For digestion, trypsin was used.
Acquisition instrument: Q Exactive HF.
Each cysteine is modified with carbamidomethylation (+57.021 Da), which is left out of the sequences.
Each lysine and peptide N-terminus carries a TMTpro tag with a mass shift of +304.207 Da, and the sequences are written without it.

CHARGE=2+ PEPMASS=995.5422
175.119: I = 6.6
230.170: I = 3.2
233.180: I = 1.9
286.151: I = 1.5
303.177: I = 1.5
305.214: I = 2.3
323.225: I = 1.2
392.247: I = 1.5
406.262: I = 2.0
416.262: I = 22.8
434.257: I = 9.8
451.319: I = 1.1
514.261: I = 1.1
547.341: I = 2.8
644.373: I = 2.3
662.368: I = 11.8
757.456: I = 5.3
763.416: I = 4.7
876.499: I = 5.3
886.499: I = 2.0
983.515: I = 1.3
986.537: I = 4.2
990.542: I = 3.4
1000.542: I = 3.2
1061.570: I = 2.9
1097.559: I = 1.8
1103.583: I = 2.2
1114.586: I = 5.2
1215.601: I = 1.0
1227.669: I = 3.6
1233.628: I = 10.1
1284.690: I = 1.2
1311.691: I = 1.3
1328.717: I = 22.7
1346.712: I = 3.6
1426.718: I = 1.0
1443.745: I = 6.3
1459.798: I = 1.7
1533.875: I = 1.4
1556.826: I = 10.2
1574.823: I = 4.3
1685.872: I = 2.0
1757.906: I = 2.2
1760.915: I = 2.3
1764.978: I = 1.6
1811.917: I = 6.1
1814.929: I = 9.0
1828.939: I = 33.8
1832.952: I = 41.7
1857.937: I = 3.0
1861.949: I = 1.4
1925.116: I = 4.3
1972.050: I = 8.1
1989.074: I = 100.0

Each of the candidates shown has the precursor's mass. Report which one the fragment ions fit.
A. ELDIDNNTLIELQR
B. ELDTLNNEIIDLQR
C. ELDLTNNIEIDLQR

Final answer: B, ELDTLNNEIIDLQR. Looking at matched b and y ions, we get 10 for A, 22 for B and 18 for C.

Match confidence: 99%
Labelled peaks: 175.119 (y1+); 303.177 (y2+); 416.262 (y3+); 644.373 (y5+); 757.456 (y6+); 886.499 (y7+); 1000.542 (y8+); 1114.586 (y9+); 1227.669 (y10+); 1328.717 (y11+); 1443.745 (y12+); 1556.826 (y13+); 434.257 (b1+); 547.341 (b2+); 662.368 (b3+); 763.416 (b4+); 876.499 (b5+); 990.542 (b6+); 1233.628 (b8+); 1346.712 (b9+); 1459.798 (b10+); 1574.823 (b11+); 286.151 (y2-NH3+); 514.261 (y4-NH3+); 983.515 (y8-NH3+); 1097.559 (y9-NH3+); 1311.691 (y11-NH3+); 1426.718 (y12-NH3+); 406.262 (a1+); 986.537 (prec-H2O++); 305.214 (tag ion)